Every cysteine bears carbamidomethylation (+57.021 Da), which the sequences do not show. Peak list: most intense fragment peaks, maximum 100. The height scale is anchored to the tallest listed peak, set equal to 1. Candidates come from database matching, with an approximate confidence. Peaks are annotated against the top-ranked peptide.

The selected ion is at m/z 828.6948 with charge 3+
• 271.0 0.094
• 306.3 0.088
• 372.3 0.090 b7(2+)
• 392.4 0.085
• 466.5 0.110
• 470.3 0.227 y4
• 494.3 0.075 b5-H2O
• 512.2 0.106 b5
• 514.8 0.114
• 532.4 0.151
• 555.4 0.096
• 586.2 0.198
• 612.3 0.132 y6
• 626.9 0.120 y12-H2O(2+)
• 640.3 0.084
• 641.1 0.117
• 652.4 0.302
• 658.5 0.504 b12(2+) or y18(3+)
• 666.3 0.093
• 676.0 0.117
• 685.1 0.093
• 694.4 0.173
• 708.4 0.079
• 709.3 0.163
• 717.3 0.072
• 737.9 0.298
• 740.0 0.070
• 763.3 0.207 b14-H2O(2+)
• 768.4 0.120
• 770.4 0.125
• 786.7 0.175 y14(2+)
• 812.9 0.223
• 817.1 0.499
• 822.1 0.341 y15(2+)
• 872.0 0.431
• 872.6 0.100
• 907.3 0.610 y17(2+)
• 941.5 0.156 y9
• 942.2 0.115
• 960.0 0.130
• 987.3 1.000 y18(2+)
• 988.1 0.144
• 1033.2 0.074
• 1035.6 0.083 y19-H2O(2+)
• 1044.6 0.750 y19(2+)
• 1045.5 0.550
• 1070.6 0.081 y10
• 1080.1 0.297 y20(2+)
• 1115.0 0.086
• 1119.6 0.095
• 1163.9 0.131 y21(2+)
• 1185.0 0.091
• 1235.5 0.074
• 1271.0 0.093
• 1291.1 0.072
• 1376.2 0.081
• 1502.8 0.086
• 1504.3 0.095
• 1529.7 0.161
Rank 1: GTS(ph)ADCAVAWDTVEELSAAVSHK, low, 60% or GT(ph)SADCAVAWDTVEELSAAVSHK, low, 40%
Localization is not certain.
Precursor neutral mass: 2483.063 Da

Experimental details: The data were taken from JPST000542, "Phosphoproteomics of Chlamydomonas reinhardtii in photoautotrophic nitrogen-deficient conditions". The study asks which phosphorylation events depend on the kinase TAR1 in Chlamydomonas reinhardtii under photoautotrophic nitrogen-deficient conditions with air containing 5% CO2. Wild type, the tar1-1 mutant and a third line (C1, probably a complemented line) were sampled at 0, 0.5 and 6 h, with four replicates each, for phosphoproteomics. The protease used was trypsin. Acquired on LTQ Orbitrap. Expect fragment mass errors of up to 0.5 m/z.